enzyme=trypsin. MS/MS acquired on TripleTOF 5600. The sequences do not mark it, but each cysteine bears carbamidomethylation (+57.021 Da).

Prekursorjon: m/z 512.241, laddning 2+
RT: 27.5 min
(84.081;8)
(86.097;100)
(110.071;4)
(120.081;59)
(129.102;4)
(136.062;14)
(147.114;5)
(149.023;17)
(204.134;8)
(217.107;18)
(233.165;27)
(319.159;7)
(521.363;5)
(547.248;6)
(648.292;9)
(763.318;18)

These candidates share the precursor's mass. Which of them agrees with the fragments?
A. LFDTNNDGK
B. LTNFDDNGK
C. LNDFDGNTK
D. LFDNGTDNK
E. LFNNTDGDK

Which one? A, LFDTNNDGK.

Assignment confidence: 0.99
Assigned peaks:
imm. L/I 86.10
imm. F 120.08
a2+ 233.17
y7+ 763.32
y4++ 217.11
y6+ 648.29
imm. K-NH3 84.08
y2+ 204.13
y3+ 319.16
y5+ 547.25
y1+ 147.11
y1-H2O+ 129.10